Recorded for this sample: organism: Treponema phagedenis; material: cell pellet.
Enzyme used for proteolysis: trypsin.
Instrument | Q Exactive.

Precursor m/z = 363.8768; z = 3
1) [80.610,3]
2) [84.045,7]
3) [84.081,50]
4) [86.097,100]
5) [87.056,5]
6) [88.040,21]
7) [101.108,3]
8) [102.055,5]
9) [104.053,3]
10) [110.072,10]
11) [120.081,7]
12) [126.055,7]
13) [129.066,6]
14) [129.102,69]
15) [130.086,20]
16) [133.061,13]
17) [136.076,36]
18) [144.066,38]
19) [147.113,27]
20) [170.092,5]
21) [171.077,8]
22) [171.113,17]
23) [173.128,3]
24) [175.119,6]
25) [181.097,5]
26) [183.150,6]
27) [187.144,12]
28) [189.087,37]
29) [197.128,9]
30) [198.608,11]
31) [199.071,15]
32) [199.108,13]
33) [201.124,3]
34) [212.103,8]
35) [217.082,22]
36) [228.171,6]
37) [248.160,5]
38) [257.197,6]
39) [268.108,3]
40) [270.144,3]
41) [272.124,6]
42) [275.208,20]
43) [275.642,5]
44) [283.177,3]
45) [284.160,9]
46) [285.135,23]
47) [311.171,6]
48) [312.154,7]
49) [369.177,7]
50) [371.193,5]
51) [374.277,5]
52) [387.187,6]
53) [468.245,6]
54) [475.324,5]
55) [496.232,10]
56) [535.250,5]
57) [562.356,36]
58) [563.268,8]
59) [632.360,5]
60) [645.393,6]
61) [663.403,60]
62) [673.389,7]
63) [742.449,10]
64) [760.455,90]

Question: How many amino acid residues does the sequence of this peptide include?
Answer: 10 residues.

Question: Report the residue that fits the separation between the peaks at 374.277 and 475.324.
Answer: Gap 101.047: threonine (T), residue mass 101.048.

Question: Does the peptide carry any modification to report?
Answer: No modification to report.

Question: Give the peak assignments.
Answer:
147.113 → y1+
275.208 → y2+
374.277 → y3+
475.324 → y4+
562.356 → y5+
663.403 → y6+
760.455 → y7+
217.082 → b2+
129.102 → y1-H2O+
130.086 → y1-NH3+
257.197 → y2-H2O+
645.393 → y6-H2O+
742.449 → y7-H2O+
199.071 → b2-H2O+
312.154 → b3-H2O+
88.040 → a1+
189.087 → a2+
171.113 → internal PT-CO
173.128 → internal TV-CO
181.097 → internal PT-H2O
199.108 → internal PT
201.124 → internal TV
228.171 → internal VK
387.187 → internal PTST
84.081 → immonium K-NH3
86.097 → immonium L/I
101.108 → immonium K

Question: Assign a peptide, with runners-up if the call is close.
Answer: {"DTLPTSTVKK": "99%"}

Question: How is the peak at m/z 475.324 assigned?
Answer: You are looking at y4+ at m/z 475.324, which corresponds to the last 4 residues (TVKK), charge 1+.

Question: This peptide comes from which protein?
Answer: Large ribosomal subunit protein uL14 (rplN, A0A0B7H2R9, Treponema phagedenis), residues 45 to 54.

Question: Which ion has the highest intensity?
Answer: That peak, m/z 86.097, is immonium L/I: the immonium ion of leucine or isoleucine.